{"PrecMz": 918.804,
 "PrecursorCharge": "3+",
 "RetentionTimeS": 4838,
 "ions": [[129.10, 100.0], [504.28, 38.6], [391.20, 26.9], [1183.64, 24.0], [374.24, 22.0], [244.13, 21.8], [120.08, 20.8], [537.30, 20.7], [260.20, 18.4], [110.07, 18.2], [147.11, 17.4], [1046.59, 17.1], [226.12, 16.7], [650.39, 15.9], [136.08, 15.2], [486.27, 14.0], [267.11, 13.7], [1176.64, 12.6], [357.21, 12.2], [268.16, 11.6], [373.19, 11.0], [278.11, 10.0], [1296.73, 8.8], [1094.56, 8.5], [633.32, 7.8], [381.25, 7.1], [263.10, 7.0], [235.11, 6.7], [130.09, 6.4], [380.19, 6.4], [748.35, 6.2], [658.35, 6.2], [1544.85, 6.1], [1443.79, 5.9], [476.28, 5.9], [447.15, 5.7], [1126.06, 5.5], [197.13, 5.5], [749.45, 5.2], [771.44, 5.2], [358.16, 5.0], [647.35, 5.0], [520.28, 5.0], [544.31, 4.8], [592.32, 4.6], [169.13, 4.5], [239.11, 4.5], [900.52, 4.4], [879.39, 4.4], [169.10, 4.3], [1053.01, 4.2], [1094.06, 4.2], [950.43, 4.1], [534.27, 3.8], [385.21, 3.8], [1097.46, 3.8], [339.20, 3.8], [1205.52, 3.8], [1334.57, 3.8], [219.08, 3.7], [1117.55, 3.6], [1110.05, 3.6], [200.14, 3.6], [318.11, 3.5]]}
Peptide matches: {"FDKIEDMAM(+15.99)LTFLHEPAVLYNLK": 0.99}
Modified residues: oxidation on M9; Elemental formula: C127H196N28O36S2; Matched intensity: 89%; Bond coverage: 19 of 22; Species: Homo sapiens; Measured neutral mass: 2753.390 Da; Order taken from the database: F1-D2, E15-A17
Peak identities: 110.07 is immonium H; 120.08 is immonium F; 129.10 is y1-H2O; 130.09 is y1-NH3; 136.08 is immonium Y; 147.11 is y1; 169.10 is int PA; 219.08 is int AM(+15.99); 235.11 is a2; 239.11 is int HE-CO; 244.13 is b4-NH3++; 260.20 is y2; 263.10 is b2; 267.11 is int HE; 268.16 is int PAV; 278.11 is int YN; 318.11 is int DMA; 357.21 is y3-NH3; 358.16 is int IED; 373.19 is b3-H2O; 374.24 is y3; 380.19 is int LHE; 381.25 is int PAVL; 391.20 is b3; 447.15 is int EDMA; 476.28 is a4; 486.27 is b4-H2O; 504.28 is b4; 520.28 is y4-NH3; 537.30 is y4; 544.31 is int PAVLY; 592.32 is y10++; 633.32 is b5; 650.39 is y5; 658.35 is int PAVLYN; 748.35 is b6; 749.45 is y6; 879.39 is b7; 900.52 is y8-NH3; 950.43 is b8; 1046.59 is y9; 1053.01 is b18++; 1094.06 is y19-CH4SO++; 1094.56 is y19-CH4SO++ isotope; 1097.46 is b9; 1117.55 is y19-NH3++; 1126.06 is y19++; 1183.64 is y10; 1296.73 is y11; 1443.79 is y12; 1544.85 is y13

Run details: Sampled organism(s): Homo sapiens. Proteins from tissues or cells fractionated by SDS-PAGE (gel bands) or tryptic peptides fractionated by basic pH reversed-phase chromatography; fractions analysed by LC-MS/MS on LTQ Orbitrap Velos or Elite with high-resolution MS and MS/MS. Experimental condition: clinical group: histologically normal; time: adult; material: heart; extract: SDS-PAGE gel protein fractionation; method: gel fractionation, LTQ Orbitrap Elite; fraction: 06. Proteolysis was carried out with trypsin. These are HCD spectra.